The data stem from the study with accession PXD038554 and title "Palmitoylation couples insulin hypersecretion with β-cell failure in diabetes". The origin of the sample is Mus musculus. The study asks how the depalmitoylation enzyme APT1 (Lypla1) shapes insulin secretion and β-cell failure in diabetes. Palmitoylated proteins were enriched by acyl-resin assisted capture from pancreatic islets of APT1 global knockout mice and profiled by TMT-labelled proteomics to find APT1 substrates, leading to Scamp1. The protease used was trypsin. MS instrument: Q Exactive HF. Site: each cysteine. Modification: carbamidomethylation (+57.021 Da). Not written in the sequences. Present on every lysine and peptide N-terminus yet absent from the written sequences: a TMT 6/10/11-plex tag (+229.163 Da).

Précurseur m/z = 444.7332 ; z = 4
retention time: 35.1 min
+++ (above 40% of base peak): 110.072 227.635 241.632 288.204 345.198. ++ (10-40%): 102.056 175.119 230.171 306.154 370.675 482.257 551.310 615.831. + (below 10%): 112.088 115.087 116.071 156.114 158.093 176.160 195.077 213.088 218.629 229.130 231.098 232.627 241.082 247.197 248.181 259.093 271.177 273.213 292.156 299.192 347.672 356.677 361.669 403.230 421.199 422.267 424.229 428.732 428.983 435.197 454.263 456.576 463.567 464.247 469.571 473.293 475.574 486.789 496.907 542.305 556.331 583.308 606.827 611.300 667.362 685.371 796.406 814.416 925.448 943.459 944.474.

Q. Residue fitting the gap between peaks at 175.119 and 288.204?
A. The distance between the peaks is 113.085, which fits the residue mass of leucine or isoleucine (L/I), 113.084.

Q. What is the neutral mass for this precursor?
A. 1774.904 Da, the result of (m/z minus 1.00728) times 4.

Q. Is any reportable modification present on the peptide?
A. Yes, this peptide carries deamidation on N1 and oxidation on M6.

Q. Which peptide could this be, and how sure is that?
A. N[Deamidated]HEEEM[Oxidation]KDLR [0.99]

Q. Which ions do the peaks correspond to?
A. 288.204 y2+; 110.072 imm(H); 241.632 b2++; 345.198 b1+; 482.257 b2+; 102.056 imm(E); 175.119 y1+; 306.154 b3++; 230.171 intact tag; 370.675 b4++; 551.310 y7-CH4SO++; 292.156 y7++++; 271.177 y2-NH3+; 158.093 y1-NH3+; 428.732 prec-CH4SO++++; 422.267 y5-CH4SO++; 435.197 b5++; 231.098 internal EE-CO; 241.082 internal EE-H2O; 473.293 internal KD; 454.263 y5++; 232.627 b2-H2O++; 611.300 b3+; 428.983 prec-CH4SO++++ isotope; 464.247 b2-H2O+; 259.093 internal EE; 403.230 y3+; 361.669 b4-H2O++; 583.308 y7++; 112.088 imm(R-NH3); 496.907 b8+++